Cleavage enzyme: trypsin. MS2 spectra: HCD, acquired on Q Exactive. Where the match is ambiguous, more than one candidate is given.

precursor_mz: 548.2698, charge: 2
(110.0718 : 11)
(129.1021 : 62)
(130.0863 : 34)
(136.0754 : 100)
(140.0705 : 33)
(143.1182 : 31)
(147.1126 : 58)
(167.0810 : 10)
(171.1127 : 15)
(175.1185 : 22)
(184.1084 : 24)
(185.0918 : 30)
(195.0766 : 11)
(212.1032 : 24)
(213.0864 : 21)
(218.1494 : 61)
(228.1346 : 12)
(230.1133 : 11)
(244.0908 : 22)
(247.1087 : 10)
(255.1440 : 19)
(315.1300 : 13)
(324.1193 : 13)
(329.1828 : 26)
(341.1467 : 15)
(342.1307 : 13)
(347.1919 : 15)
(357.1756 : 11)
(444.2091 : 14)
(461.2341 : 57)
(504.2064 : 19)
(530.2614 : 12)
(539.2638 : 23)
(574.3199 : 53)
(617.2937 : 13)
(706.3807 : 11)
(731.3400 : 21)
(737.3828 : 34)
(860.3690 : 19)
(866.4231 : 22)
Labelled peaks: 147.11 = y1, 218.15 = y2, 347.19 = y3, 461.23 = y4, 574.32 = y5, 737.38 = y6, 866.42 = y7, 230.11 = b2, 129.10 = y1-H2O, 130.09 = y1-NH3, 329.18 = y3-H2O, 444.21 = y4-NH3, 212.10 = b2-H2O, 213.09 = b2-NH3, 341.15 = b3-H2O, 342.13 = b3-NH3, 504.21 = b4-H2O, 617.29 = b5-H2O, 731.34 = b6-H2O, 860.37 = b7-H2O, 539.26 = parent-H2O 2+, 228.13 = int(LN), 244.09 = int(NE), 315.13 = int(NEA), 357.18 = int(LNE), 136.08 = imm Y
Potential peptides:
1. QTEYLNEAK [near certain, 99%]
Modified residues: none
Molecular formula: C47H74N12O18
Precursor mass error: +0.6 ppm
Intensity explained: 75%
Observed mass: 1094.525 Da
Termini: one end was not made by the enzyme